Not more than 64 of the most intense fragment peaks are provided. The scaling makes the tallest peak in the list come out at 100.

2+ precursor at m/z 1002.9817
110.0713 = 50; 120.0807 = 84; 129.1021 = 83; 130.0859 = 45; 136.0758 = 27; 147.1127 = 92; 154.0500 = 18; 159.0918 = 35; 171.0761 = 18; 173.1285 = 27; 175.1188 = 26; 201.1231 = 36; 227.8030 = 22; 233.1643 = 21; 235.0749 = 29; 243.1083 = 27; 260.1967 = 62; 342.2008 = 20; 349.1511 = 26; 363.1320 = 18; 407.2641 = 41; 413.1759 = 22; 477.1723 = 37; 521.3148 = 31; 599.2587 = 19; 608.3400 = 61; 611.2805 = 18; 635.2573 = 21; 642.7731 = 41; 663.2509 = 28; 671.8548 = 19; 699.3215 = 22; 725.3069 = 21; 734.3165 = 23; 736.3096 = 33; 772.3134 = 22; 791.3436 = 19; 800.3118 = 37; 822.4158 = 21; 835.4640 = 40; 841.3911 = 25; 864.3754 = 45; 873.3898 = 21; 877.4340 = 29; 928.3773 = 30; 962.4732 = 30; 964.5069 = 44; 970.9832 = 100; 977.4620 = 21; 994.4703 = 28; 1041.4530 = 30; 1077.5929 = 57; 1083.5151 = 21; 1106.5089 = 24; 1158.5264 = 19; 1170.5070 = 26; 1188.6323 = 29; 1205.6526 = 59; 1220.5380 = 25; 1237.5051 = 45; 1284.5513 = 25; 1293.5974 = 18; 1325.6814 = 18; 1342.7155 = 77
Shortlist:
  SM(ox)QNWHQLENLSNFIK | very strong
Elemental formula: C88H133N25O27S | Precursor mass error: -1.7 ppm | Bonds covered: 14 of 15 | From protein: Calponin-2 (Cnn2, Q08093) | Residues: 78-93 | Neutral mass: 2003.949 Da | Stretches of unproven order: S1-M2
Assigned peaks:
| m/z | ion |
|---|---|
| 110.0713 | Imm-H |
| 120.0807 | Imm-F |
| 129.1021 | y1-H2O |
| 130.0859 | y1-NH3 |
| 147.1127 | y1 |
| 159.0918 | Imm-W |
| 171.0761 | b2-CH4SO |
| 173.1285 | internal-LS-CO |
| 201.1231 | internal-LS |
| 235.0749 | b2 |
| 243.1083 | internal-QN |
| 260.1967 | y2 |
| 349.1511 | internal-SNF |
| 363.1320 | b3 |
| 407.2641 | y3 |
| 413.1759 | b4-CH4SO |
| 477.1723 | b4 |
| 521.3148 | y4 |
| 599.2587 | b5-CH4SO |
| 608.3400 | y5 |
| 635.2573 | a5 |
| 642.7731 | b10++ |
| 663.2509 | b5 |
| 671.8548 | y11++ |
| 699.3215 | b11++ |
| 734.3165 | b12-NH3++ |
| 772.3134 | a6 |
| 791.3436 | b13-NH3++ |
| 800.3118 | b6 |
| 835.4640 | y7 |
| 864.3754 | b14-H2O++ |
| 873.3898 | b14++ |
| 877.4340 | y14-NH3++ |
| 928.3773 | b7 |
| 964.5069 | y8 |
| 970.9832 | prec-CH4SO++ |
| 977.4620 | b8-CH4SO |
| 994.4703 | prec-NH3++ |
| 1041.4530 | b8 |
| 1077.5929 | y9 |
| 1170.5070 | b9 |
| 1188.6323 | y10-NH3 |
| 1205.6526 | y10 |
| 1220.5380 | b10-CH4SO |
| 1284.5513 | b10 |
| 1325.6814 | y11-NH3 |
| 1342.7155 | y11 |

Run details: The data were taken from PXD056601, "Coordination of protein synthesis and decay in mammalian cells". The sample analysed here came from Mus musculus. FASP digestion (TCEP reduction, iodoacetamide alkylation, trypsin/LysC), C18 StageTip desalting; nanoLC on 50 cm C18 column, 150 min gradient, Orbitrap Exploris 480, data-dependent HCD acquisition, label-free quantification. Protease for the digest: trypsin. Tandem mass spectra were obtained on Orbitrap Exploris 480 by means of HCD fragmentation.